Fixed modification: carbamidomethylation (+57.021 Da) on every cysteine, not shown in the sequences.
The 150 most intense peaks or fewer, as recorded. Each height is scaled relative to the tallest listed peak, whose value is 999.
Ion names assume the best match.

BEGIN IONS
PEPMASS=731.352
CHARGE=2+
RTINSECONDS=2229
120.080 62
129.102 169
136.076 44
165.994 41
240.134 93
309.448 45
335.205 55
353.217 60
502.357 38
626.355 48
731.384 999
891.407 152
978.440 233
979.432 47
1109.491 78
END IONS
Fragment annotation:
* 891.407 = y8
* 978.440 = y9 +S
* 1109.491 = y10 +M
* 240.134 = b2 +[Gln->pyro-Glu]-QK
* 353.217 = b3 +L
* 335.205 = b3-H2O
Likeliest peptide: [Gln->pyro-Glu]-QKLMSSGNEESLR
Reliability: 0.90
Mods: cyclisation to pyroglutamate on the N-terminus
Matched intensity: 31%
From protein: Carnitine O-palmitoyltransferase 2, mitochondrial (CPT2, P23786)
Precursor neutral mass: 1460.689 Da
Order not fixed by the main ion series: Q1-K2, S6-R13

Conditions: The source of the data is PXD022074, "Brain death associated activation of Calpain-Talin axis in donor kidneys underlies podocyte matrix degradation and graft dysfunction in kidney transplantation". In terms of species, the sample is from Homo sapiens. The sample: run type: fraction series; material: kidney cortex biopsy, pooled; fraction: gel slice 11. The digesting enzyme was trypsin. For these measurements the instrument was Q Exactive HF.